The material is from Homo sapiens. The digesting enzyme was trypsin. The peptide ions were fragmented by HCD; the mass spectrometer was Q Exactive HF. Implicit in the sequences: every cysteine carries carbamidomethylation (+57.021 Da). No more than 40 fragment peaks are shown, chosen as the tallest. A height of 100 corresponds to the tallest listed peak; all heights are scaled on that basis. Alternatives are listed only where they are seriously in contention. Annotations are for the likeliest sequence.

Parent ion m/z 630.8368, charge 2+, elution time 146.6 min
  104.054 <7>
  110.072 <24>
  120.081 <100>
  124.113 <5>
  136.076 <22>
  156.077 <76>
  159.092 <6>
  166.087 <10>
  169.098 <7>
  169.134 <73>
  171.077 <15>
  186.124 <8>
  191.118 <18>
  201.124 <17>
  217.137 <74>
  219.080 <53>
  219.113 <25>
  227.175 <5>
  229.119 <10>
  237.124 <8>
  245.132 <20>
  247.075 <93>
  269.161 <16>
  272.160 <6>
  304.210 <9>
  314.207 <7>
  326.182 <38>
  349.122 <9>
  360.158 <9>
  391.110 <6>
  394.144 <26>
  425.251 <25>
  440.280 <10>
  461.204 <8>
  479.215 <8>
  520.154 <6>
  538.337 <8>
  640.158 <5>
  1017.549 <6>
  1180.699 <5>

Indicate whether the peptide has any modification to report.
No reportable modification.

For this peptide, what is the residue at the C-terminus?
H, that is, histidine.

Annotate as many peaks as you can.
156.08 is y1 | 217.14 is a2 | 326.18 is y3 | 425.25 is y4 | 110.07 is immonium H | 136.08 is immonium Y | 245.13 is b2 | 269.16 is y2 | 360.16 is b3 | 479.22 is int DYSL | 538.34 is y5 | 314.21 is int SLL | 104.05 is immonium M

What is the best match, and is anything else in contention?
IMDYSLLVGIH
Confidence in the match: near certain, 98%

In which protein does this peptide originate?
Phosphatidylinositol 5-phosphate 4-kinase type-2 beta (PIP4K2B, P78356), residues 276 to 286; it is shared, with other genes numbering 1.

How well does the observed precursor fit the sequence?
The m/z calculates to 630.8365, so the error is +0.5 ppm.

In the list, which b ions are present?
b2 and b3.